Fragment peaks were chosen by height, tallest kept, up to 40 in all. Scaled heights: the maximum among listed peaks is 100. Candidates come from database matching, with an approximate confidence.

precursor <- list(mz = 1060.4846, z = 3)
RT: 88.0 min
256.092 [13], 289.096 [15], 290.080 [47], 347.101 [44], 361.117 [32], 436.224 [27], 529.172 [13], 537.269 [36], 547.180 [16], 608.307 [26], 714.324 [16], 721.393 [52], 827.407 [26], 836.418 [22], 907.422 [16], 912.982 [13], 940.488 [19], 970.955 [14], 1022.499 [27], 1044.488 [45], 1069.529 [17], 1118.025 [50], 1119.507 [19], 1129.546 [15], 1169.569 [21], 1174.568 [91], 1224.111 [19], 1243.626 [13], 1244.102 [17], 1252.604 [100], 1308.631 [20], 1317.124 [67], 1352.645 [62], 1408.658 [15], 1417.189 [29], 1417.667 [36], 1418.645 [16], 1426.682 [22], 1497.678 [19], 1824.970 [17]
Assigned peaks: {"y4": 436.224, "y5": 537.269, "y6": 608.307, "y7": 721.393, "y8": 836.418, "y9": 1022.499, "y10": 1169.569, "y16++": 970.955, "y17++": 1044.488, "y18++": 1118.025, "y19++": 1174.568, "y20++": 1224.111, "y21++": 1252.604, "y22++": 1317.124, "y23++": 1352.645, "b3": 347.101, "y21-NH3++": 1244.102, "y22-NH3++": 1308.631, "b5-NH3": 529.172, "internal C[Carbamidomethyl]Q": 289.096, "internal EC[Carbamidomethyl]": 290.080}
Peptide: GEC[Carbamidomethyl]QAEGVLFFQGDREWFWDLATGTMK with an M+1 precursor (prob. 0.60); else GEC[Carbamidomethyl]Q[Deamidated]AEGVLFFQGDREWFWDLATGTMK (prob. 0.30)
The extra dalton could be deamidation or an isotope peak.
Source protein: Hemopexin (HPX, P02790) | Residues: 152-178 | Taxon: Homo sapiens | Measured neutral mass: 3178.432 Da (M+1 peak)

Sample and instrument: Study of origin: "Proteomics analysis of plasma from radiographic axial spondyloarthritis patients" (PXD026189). Sample origin: Homo sapiens. Conditions of this sample: material: depleted plasma; treatment: adalimumab; clinical group: axial spondyloarthritis, non-responder. Proteins were proteolysed with trypsin. Mass spectrometer: Q Exactive HF.